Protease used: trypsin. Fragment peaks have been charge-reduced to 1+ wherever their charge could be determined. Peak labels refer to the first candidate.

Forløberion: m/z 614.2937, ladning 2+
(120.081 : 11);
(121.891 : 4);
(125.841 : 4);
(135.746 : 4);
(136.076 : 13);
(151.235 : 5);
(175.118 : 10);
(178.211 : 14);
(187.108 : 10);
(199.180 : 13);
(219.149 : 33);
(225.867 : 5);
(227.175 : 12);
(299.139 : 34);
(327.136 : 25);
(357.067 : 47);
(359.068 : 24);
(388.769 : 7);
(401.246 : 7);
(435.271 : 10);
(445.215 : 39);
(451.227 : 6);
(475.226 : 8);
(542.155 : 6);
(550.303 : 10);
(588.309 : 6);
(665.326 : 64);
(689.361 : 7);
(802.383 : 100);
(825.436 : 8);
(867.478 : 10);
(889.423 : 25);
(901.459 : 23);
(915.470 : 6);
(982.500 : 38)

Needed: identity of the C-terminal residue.
R (arginine).

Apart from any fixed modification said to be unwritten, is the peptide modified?
Yes: deamidation on N5.

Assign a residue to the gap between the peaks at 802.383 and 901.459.
A gap of 99.076 fits valine (V), residue mass 99.068.

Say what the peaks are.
[(175.118, "y1 +R"), (435.271, "y3 +IF"), (550.303, "y4 +D"), (665.326, "y5 +N[Deamidated]"), (802.383, "y6 +H"), (901.459, "y7 +V"), (451.227, "y7++"), (327.136, "b2 +YY"), (299.139, "a2"), (120.081, "F immonium"), (136.076, "Y immonium")]

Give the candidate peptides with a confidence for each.
YYVHN[Deamidated]DIFR
Probability: 0.99